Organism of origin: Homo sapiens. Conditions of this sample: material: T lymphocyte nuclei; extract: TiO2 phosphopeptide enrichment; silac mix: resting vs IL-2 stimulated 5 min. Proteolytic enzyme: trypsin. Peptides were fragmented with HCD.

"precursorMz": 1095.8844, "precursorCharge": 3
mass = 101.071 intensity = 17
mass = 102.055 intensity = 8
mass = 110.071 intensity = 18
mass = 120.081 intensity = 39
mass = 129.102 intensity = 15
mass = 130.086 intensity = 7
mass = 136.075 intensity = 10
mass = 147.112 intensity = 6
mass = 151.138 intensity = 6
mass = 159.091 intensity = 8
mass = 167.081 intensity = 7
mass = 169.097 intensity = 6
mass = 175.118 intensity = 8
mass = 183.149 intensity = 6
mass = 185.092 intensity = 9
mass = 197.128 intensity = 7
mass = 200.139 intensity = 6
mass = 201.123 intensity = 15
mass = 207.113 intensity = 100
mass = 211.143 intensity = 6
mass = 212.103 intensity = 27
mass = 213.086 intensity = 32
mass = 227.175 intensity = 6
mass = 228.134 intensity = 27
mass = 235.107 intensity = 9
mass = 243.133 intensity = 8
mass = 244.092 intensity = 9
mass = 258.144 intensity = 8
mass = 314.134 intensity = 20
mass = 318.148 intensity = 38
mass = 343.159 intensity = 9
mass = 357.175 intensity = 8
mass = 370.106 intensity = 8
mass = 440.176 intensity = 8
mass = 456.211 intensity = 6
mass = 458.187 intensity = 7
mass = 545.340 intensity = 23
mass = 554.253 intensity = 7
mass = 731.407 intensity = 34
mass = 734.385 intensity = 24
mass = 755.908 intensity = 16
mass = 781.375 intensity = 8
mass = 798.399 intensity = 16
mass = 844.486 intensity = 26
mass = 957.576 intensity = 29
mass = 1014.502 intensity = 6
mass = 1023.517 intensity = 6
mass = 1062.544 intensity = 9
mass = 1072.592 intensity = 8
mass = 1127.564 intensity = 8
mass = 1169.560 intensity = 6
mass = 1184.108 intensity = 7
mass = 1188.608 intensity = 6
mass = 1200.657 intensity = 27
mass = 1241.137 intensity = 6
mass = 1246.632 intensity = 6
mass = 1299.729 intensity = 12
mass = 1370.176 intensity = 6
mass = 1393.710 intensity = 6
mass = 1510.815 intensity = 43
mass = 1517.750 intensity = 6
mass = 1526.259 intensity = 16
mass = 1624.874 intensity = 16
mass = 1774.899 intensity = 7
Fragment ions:
| m/z | ion |
|---|---|
| 147.112 | y1 +K |
| 545.340 | y4 +LRE |
| 731.407 | y6 +GE |
| 844.486 | y7 +L |
| 957.576 | y8 +I |
| 1072.592 | y9 +D |
| 1200.657 | y10 +Q |
| 1299.729 | y11 +V |
| 1510.815 | y13 +PN |
| 755.908 | y13++ |
| 1624.874 | y14 +N |
| 1127.564 | y19++ |
| 1184.108 | y20++ +L |
| 1241.137 | y21++ +N |
| 1526.259 | y27++ |
| 235.107 | b2 +SF |
| 129.102 | y1-H2O |
| 130.086 | y1-NH3 |
| 258.144 | y2-H2O |
| 1517.750 | y27-NH3++ |
| 1014.502 | b10-H2O |
| 207.113 | a2 |
| 185.092 | internal PD-CO |
| 200.139 | internal LN-CO |
| 201.123 | internal SL |
| 212.103 | internal NP |
| 213.086 | internal PD |
| 227.175 | internal IL |
| 228.134 | internal LN |
| 243.133 | internal LE |
| 244.092 | internal Q[+0.9840]N |
| 314.134 | internal PDT |
| 343.159 | internal VQD |
| 357.175 | internal NLE |
| 458.187 | internal PDTGS |
| 554.253 | internal PNVQD |
| 101.071 | imm. Q |
| 102.055 | imm. E |
| 120.081 | imm. F |
What it could be:
#1 SFPDTGSLNLELEEQ[+0.9840]NPNVQDILGELREK: tentative
#2 SFPDTGSLNLELEEQNPNVQDILGELREK isolated at M+1: doubtful
#3 SFPDTGSLNLELEEQN[+0.9840]PNVQDILGELREK: doubtful
#4 SFPDTGSLN[+0.9840]LELEEQNPNVQDILGELREK: doubtful
Source protein: Negative elongation factor A (NELFA, Q9H3P2)
Position in protein: 99-127
Species: Homo sapiens
Measured neutral mass: 3284.631 Da